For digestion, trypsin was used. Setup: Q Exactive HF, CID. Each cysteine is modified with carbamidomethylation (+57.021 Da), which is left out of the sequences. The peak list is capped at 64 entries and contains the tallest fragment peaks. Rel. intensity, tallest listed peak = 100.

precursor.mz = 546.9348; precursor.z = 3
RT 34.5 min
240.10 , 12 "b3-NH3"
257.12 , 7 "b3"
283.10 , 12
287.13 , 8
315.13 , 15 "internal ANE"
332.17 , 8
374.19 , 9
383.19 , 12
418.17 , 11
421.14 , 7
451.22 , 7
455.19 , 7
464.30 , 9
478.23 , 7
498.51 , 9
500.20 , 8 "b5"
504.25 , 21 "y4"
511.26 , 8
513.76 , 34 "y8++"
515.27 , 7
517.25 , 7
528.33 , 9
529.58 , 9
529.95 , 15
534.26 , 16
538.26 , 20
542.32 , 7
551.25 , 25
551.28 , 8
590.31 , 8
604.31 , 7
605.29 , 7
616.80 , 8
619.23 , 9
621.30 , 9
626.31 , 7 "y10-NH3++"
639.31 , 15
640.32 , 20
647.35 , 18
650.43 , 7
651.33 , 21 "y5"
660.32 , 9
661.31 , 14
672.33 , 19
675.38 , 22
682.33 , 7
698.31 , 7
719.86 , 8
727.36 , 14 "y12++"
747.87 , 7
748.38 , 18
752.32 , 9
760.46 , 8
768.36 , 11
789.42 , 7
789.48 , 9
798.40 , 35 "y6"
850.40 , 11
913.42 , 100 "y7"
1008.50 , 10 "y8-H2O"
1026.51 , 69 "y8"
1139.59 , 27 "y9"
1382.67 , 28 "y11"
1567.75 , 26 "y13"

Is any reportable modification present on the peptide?
No, none to report.

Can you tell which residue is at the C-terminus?
K (lysine).

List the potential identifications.
- ANANEILDFFHGYK: 99%

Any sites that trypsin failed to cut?
None present.

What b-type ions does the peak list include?
b3 and b5.